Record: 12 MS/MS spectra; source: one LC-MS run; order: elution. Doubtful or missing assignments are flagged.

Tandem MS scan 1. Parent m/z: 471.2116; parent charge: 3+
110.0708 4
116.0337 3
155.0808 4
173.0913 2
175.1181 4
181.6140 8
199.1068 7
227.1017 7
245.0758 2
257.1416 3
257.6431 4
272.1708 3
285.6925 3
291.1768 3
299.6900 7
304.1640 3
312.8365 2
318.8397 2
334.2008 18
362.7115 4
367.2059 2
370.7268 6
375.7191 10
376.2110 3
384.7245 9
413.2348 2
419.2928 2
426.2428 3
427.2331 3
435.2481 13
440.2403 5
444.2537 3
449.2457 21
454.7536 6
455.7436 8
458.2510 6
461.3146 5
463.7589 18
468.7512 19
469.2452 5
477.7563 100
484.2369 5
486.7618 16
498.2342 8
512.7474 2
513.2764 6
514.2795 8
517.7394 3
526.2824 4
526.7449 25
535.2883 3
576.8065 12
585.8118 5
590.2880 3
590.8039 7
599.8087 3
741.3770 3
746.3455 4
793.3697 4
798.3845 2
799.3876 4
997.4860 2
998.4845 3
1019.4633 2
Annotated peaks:
- 477.7563: b6-H3PO4²⁺
- 526.7449: b6²⁺
- 449.2457: b5-H3PO4²⁺
- 334.2008: b3-H3PO4²⁺
- 384.7245: b4-H3PO4²⁺
- 498.2342: b5²⁺
- 299.6900: b2²⁺
- 590.8039: b8-H3PO4²⁺
- 227.1017: internal PE
- 199.1068: internal PE-CO
- 461.3146: b1
- 110.0708: imm(H)
- 155.0808: internal GP
- 526.2824: b7-H3PO4²⁺
- 116.0337: y1-H2O
- 517.7394: b6-H2O²⁺
- 291.1768: b2-NH3²⁺
- 245.0758: y2-H2O
Likeliest peptide: [TMTpro]-RHS[Phospho]TEGPED
Match confidence: 90%
Alternative assignments: [TMTpro]-RHST[Phospho]EGPED (5%)
Positional isomers that this scan does not fully resolve.

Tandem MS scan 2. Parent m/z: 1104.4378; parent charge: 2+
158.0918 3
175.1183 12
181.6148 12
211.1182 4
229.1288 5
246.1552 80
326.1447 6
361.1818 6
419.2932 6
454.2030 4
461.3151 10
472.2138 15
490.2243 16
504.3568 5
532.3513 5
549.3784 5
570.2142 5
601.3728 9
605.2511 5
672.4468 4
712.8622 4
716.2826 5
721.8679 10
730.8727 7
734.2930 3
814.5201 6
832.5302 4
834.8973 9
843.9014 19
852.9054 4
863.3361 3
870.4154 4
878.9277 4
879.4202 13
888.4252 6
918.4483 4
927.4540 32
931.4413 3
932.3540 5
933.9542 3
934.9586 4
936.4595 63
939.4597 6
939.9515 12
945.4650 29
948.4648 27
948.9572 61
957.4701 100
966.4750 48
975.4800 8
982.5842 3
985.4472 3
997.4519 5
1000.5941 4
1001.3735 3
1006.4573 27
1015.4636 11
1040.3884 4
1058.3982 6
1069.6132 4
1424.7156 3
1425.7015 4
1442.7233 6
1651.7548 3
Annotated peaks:
- 246.1552: y2
- 490.2243: y4
- 472.2138: y4-H2O
- 175.1183: y1
- 461.3151: b1
- 601.3728: b3-H3PO4
- 361.1818: y3
- 716.2826: y6-H2O
- 605.2511: y5
- 532.3513: b2
- 229.1288: y2-NH3
- 932.3540: y8-H3PO4
- 504.3568: a2
- 734.2930: y6
- 158.0918: y1-NH3
- 863.3361: y7
Likeliest peptide: [TMTpro]-RAS[Phospho]VRGS[Phospho]S[Phospho]EEDEDAR
Match confidence: 95%

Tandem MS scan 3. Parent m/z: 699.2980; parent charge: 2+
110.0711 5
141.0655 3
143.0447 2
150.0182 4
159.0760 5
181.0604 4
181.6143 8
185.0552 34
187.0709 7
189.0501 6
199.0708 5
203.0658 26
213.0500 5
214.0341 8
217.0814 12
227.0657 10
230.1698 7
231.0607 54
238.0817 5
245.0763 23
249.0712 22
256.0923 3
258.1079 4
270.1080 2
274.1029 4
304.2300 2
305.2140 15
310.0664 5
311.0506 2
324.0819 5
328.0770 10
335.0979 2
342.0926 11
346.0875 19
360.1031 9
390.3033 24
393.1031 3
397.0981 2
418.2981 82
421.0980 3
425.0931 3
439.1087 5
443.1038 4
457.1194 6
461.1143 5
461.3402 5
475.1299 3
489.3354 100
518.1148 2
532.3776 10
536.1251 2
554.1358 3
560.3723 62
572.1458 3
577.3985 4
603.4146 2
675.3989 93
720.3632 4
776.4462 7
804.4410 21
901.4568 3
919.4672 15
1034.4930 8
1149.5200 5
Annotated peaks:
- 489.3354: b2
- 675.3989: b4
- 418.2981: b1
- 560.3723: b3
- 231.0607: y2-H2O
- 390.3033: a1
- 245.0763: internal DE
- 249.0712: y2
- 804.4410: b5
- 346.0875: y3-H2O
- 919.4672: b6
- 305.2140: cleaved tag
- 217.0814: internal DE-CO
- 342.0926: internal DED-H2O
- 532.3776: a3
- 227.0657: internal DE-H2O
- 360.1031: internal DED
- 1034.4930: b7
- 776.4462: a5
- 187.0709: internal AD
- 461.3402: a2
- 1149.5200: b8
- 461.1143: y4-H2O
- 159.0760: internal AD-CO
- 258.1079: internal AAD
- 475.1299: internal DEDD
- 901.4568: b6-H2O
Likeliest peptide: [TMTpro]-LAADEDDDDD
Match confidence: 99%

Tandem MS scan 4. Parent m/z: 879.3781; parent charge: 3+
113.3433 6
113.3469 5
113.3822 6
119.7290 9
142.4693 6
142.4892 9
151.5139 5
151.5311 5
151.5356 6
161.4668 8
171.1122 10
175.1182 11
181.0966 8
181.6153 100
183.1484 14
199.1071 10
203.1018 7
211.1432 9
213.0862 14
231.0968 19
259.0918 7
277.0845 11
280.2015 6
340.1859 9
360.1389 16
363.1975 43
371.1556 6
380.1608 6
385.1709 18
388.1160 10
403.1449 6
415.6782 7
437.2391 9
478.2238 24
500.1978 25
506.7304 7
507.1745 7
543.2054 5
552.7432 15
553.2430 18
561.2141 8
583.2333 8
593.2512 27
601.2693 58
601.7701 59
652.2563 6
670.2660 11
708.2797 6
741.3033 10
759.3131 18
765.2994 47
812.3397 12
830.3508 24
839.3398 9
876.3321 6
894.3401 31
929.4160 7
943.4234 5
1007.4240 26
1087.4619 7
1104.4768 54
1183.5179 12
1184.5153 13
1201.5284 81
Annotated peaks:
- 1201.5284: y11
- 601.7701: y11²⁺+i
- 601.2693: y11²⁺
- 1104.4768: y10
- 765.2994: y7
- 363.1975: y3
- 894.3401: y8
- 593.2512: y5
- 1007.4240: y9
- 478.2238: y4
- 830.3508: b5
- 231.0968: internal TE
- 553.2430: y10²⁺+i
- 360.1389: internal TEE
- 552.7432: y10²⁺
- 213.0862: internal TE-H2O
- 183.1484: internal PL-CO
- 1184.5153: y11-H2O+i
- 1183.5179: y11-H2O
- 175.1182: y1
- 277.0845: internal EM[Oxidation]
- 171.1122: internal AV
- 340.1859: internal PLE
- 211.1432: internal PL
- 437.2391: internal PPLE
- 507.1745: internal TEEM[Oxidation]
- 259.0918: internal EE
- 203.1018: internal TE-CO
- 876.3321: y8-H2O
- 708.2797: y6
Likeliest peptide: [TMTpro]-DT[Phospho]SAAVTEEM[Oxidation]PPLEGDDDTSR
Match confidence: 80%
Alternative assignments: [TMTpro]-DTS[Phospho]AAVTEEM[Oxidation]PPLEGDDDTSR (20%)
Positional isomers that this scan does not fully resolve.

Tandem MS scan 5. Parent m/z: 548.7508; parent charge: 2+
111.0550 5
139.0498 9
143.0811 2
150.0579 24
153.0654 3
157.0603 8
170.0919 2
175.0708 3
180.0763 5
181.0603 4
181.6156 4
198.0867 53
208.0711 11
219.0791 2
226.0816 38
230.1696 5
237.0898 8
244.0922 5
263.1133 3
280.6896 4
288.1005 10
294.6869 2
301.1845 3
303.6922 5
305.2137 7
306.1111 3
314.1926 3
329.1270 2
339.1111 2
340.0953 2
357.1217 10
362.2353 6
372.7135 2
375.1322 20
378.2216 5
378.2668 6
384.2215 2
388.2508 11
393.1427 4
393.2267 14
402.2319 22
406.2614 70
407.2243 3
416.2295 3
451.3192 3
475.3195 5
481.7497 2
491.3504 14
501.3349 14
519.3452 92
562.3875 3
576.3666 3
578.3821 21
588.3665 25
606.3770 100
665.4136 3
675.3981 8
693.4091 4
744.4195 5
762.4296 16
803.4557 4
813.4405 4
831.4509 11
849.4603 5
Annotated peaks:
- 606.3770: b3
- 519.3452: b2
- 406.2614: b1
- 588.3665: b3-H2O
- 150.0579: y1
- 578.3821: a3
- 762.4296: b5-H3PO4
- 501.3349: b2-H2O
- 491.3504: a2
- 675.3981: b4-H2O
- 157.0603: internal SS-H2O
- 237.0898: y2
- 305.2137: cleaved tag
- 378.2668: a1
- 849.4603: b6-H3PO4
- 693.4091: b4
- 393.1427: y4-H3PO4
- 306.1111: y3-H3PO4
- 175.0708: internal SS
- 665.4136: a4
- 219.0791: y2-H2O
Likeliest peptide: [TMTpro]-TLSSS[Phospho]SM
Match confidence: 90%
Alternative assignments: [TMTpro]-TLSSSS[Phospho]M (5%)
Positional isomers that this scan does not fully resolve.

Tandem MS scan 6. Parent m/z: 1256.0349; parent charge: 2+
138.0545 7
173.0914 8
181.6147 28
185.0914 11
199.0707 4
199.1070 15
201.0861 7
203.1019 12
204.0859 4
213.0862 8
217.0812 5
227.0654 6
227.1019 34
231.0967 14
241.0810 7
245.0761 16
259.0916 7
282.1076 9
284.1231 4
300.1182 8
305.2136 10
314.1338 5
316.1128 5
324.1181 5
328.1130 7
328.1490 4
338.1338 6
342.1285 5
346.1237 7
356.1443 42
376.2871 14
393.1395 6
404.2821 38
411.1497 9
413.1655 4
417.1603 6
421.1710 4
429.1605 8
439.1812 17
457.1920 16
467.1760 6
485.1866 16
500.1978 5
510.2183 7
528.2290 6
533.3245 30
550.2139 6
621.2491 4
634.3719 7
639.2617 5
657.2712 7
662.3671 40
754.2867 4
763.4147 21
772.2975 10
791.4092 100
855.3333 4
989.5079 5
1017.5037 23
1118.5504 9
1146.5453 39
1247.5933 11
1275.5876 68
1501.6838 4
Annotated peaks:
- 791.4092: b4
- 1275.5876: b8
- 356.1443: internal EEP
- 662.3671: b3
- 1146.5453: b7
- 404.2821: b1
- 227.1019: internal EP
- 533.3245: b2
- 1017.5037: b6
- 763.4147: a4
- 457.1920: internal PEET
- 245.0761: y2-H2O
- 485.1866: internal EEEP
- 199.1070: internal EP-CO
- 231.0967: internal ET
- 376.2871: a1
- 203.1019: internal TT
- 185.0914: internal TT-H2O
- 1247.5933: a8
- 305.2136: cleaved tag
- 1118.5504: a7
- 213.0862: internal ET-H2O
- 173.0914: internal TA
- 259.0916: internal EE
- 346.1237: y3-H2O
- 634.3719: a3
- 657.2712: internal PEETAE
- 241.0810: internal EE-H2O
- 201.0861: internal AE
- 528.2290: internal PEETA
- 338.1338: internal EEP-H2O
- 417.1603: internal TAED
- 217.0812: internal DT
- 989.5079: a6
- 316.1128: internal AED
- 199.0707: internal DT-H2O
- 1501.6838: b10
Likeliest peptide: [TMTpro]-VEEEPEEEPEETAEDTTED
Match confidence: 90%

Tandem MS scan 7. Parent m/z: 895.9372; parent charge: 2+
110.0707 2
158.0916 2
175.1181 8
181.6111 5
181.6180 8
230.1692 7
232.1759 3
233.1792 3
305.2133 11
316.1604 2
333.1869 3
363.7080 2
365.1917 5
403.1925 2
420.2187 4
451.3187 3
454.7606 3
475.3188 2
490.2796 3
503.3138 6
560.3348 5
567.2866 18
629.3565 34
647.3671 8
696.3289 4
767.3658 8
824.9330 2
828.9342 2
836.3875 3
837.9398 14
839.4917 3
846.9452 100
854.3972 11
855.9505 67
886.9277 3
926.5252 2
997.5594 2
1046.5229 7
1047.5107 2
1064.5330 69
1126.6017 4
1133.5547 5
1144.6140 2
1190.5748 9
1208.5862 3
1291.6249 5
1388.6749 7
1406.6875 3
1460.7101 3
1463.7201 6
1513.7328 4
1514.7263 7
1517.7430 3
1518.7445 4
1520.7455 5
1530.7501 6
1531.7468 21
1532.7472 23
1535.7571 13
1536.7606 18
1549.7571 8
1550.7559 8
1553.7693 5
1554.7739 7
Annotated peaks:
- 846.9452: p-H3PO4²⁺
- 1064.5330: y10
- 629.3565: b4-H3PO4
- 567.2866: y5
- 305.2133: cleaved tag
- 854.3972: y8
- 1190.5748: y12-H3PO4
- 767.3658: y7
- 175.1181: y1
- 1046.5229: y10-H2O
- 503.3138: b2
- 1291.6249: y13-H3PO4
- 1133.5547: y11-H3PO4
- 560.3348: b3
- 1126.6017: b9-H3PO4
- 696.3289: y6
- 420.2187: y4
- 333.1869: y3
- 839.4917: b6-H3PO4
- 886.9277: p-H2O²⁺
- 836.3875: y8-H2O
- 1047.5107: y10-NH3
- 475.3188: a2
- 997.5594: b8-H3PO4
- 926.5252: b7-H3PO4
- 316.1604: y3-NH3
- 158.0916: y1-NH3
- 403.1925: y4-NH3
Likeliest peptide: [TMTpro]-PTGS[Phospho]PLSAEFSGTR
Match confidence: 99%

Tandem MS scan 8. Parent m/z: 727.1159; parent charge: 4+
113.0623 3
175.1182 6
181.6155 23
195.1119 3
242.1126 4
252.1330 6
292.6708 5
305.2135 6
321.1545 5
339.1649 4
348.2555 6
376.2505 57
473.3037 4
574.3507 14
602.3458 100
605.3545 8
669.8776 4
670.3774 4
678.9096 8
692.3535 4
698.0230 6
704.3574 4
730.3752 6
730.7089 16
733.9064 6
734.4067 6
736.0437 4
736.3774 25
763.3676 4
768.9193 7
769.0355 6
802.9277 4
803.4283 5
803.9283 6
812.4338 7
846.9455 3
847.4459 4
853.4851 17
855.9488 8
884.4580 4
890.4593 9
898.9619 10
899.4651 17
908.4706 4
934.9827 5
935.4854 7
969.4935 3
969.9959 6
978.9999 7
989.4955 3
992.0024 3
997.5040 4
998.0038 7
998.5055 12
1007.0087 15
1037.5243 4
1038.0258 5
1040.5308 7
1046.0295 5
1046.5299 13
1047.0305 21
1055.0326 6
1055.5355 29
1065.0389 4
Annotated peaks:
- 602.3458: b3
- 376.2505: b1
- 899.4651: y18-H3PO4²⁺+i
- 574.3507: a3
- 898.9619: y18-H3PO4²⁺
- 605.3545: y12²⁺
- 734.4067: y14²⁺+i
- 733.9064: y14²⁺
- 305.2135: cleaved tag
- 175.1182: y1
- 348.2555: a1
- 252.1330: internal PPG
- 1055.0326: y22-H3PO4²⁺
- 242.1126: internal PGS
- 670.3774: y13²⁺+i
- 339.1649: internal PPGS
- 669.8776: y13²⁺
- 473.3037: b2
Likeliest peptide: [TMTpro]-APEPPGSASSSS[Phospho]QESLRPPAAALASR
Match confidence: 25%
Alternative assignments: [TMTpro]-APEPPGSASS[Phospho]SSQESLRPPAAALASR (20%); [TMTpro]-APEPPGSAS[Phospho]SSSQESLRPPAAALASR (20%); [TMTpro]-APEPPGSASSS[Phospho]SQESLRPPAAALASR (15%); anything else (20%)
Positional isomers that this scan does not fully resolve.

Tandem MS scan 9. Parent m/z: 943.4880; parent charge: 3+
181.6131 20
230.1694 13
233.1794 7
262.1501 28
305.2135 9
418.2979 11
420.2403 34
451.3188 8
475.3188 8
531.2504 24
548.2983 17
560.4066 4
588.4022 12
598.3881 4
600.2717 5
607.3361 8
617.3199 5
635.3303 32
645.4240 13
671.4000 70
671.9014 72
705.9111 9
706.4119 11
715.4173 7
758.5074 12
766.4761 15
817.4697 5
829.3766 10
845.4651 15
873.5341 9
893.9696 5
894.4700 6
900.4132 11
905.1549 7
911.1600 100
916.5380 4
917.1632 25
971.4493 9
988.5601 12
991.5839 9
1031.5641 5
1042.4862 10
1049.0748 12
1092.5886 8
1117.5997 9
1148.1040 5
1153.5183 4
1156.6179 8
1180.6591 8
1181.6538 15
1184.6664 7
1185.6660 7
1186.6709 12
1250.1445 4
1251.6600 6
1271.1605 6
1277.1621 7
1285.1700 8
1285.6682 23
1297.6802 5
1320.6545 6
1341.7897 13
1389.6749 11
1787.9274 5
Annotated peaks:
- 671.9014: y9²⁺+i
- 671.4000: y9²⁺
- 420.2403: b1
- 635.3303: b3
- 548.2983: b2
- 845.4651: b5
- 766.4761: y4
- 1341.7897: y9
- 1389.6749: b11-H3PO4
- 706.4119: y10-H3PO4²⁺+i
- 991.5839: y6
- 705.9111: y10-H3PO4²⁺
- 305.2135: cleaved tag
- 451.3188: y1
- 607.3361: a3
- 1320.6545: b10
- 894.4700: y14-H3PO4²⁺+i
- 617.3199: b3-H2O
- 1031.5641: b7
- 817.4697: a5
- 893.9696: y14-H3PO4²⁺
- 598.3881: y2
Likeliest peptide: [TMTpro]-DQSPLVSSSDS[Phospho]PPRPQPAFK[TMTpro]
Match confidence: 99%

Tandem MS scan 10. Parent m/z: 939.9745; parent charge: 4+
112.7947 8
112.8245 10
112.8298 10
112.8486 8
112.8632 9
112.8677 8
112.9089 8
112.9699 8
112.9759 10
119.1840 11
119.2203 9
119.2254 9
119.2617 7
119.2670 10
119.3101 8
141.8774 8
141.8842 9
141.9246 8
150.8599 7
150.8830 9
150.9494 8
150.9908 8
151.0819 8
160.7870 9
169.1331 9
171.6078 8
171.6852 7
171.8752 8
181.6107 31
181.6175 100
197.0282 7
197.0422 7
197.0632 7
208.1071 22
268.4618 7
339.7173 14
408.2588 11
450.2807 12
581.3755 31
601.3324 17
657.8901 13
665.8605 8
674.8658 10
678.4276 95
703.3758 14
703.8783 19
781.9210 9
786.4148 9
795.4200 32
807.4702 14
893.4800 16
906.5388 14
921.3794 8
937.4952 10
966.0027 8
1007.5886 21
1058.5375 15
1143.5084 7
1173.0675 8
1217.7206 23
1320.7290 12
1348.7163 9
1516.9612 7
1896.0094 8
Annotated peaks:
- 678.4276: y6
- 795.4200: b13²⁺
- 581.3755: y5
- 1217.7206: y11
- 1007.5886: y9
- 703.8783: b11²⁺+i
- 601.3324: b9²⁺
- 893.4800: b15²⁺
- 1058.5375: b19²⁺
- 339.7173: y6²⁺
- 703.3758: b11²⁺
- 807.4702: y7
- 906.5388: y8
- 657.8901: y12²⁺
- 450.2807: internal PPVR
- 1320.7290: a10
- 408.2588: b5²⁺
- 674.8658: b10²⁺
- 1348.7163: b10
- 786.4148: b13-H2O²⁺
- 1173.0675: b21-H3PO4²⁺
- 665.8605: b10-H2O²⁺
Likeliest peptide: [TMTpro]-RGPLSQNGSFGPSPVSGGEC[Carbamidomethyl]S[Phospho]PPLTVEPPVRPL
Match confidence: 85%
Alternative assignments: anything else (15%)

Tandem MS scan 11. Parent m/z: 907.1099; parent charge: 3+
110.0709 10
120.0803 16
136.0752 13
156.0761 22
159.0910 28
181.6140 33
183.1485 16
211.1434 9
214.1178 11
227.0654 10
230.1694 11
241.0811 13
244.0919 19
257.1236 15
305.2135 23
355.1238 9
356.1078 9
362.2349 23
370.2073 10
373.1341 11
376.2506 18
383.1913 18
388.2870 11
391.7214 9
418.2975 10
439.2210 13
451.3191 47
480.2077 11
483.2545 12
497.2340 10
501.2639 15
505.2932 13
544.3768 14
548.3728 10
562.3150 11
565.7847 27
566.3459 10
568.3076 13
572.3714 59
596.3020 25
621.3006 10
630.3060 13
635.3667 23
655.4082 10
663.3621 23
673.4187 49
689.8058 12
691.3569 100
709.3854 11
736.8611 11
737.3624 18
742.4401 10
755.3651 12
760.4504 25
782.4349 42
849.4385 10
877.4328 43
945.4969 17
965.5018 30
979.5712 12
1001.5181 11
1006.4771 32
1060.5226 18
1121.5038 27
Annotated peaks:
- 572.3714: b3
- 673.4187: b4
- 965.5018: y9
- 596.3020: internal PLGDNV
- 760.4504: b5
- 305.2135: cleaved tag
- 362.2349: b1
- 156.0761: y1
- 383.1913: internal PLGD
- 737.3624: y7-H2O
- 257.1236: y2
- 544.3768: a3
- 483.2545: y9²⁺
- 755.3651: y7
- 1001.5181: b8-H3PO4
- 373.1341: internal EEN
- 370.2073: y3
- 110.0709: imm(H)
- 655.4082: b4-H2O
- 742.4401: b5-H2O
- 497.2340: internal PLGDN
- 355.1238: internal EEN-H2O
Likeliest peptide: [TMTpro]-GPLTSGS[Phospho]DEENVALPLGDNVLTH
Match confidence: 85%
Alternative assignments: anything else (15%)

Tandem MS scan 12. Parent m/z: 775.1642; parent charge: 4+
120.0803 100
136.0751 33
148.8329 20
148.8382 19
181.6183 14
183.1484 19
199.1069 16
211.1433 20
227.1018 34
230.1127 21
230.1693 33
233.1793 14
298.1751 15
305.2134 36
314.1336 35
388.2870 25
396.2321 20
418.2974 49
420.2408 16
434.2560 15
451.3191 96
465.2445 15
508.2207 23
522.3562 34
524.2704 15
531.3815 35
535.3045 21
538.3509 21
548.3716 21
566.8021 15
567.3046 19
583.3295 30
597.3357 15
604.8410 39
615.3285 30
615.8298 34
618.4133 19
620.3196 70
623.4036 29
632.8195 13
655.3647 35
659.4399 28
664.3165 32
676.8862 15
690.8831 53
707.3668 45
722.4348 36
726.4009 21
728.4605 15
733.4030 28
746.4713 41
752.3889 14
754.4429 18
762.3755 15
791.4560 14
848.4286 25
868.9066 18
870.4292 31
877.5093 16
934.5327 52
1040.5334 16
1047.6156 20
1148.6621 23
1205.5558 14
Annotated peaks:
- 451.3191: y1
- 934.5327: b6
- 418.2974: b1
- 746.4713: b4
- 305.2134: cleaved tag
- 722.4348: y4
- 314.1336: internal PES
- 531.3815: b2
- 615.8298: y9-H3PO4²⁺+i
- 664.3165: y9²⁺
- 615.3285: y9-H3PO4²⁺
- 659.4399: b3
- 1148.6621: b8
- 538.3509: y2
- 396.2321: y5-H3PO4²⁺
- 1047.6156: b7
- 567.3046: y8-H3PO4²⁺+i
- 877.5093: b5
- 566.8021: y8-H3PO4²⁺
- 728.4605: b4-H2O
- 524.2704: internal PESPI
- 298.1751: internal SPI
- 791.4560: y5-H3PO4
Likeliest peptide: [TMTpro]-LLQSMGLTPESPIVPPPM[Oxidation]S[Phospho]PSSK[TMTpro]
Match confidence: 99%

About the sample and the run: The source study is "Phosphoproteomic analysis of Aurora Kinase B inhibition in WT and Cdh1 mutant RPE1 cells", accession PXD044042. The sample under study is from Homo sapiens. Recorded for this sample: strain: RPE1; material: cells; tmt mix: wild type and Cdh1 mutant, barasertib and untreated. Digestion of the proteins employed trypsin. For these measurements the instrument was Orbitrap Eclipse and fragmentation was done by HCD.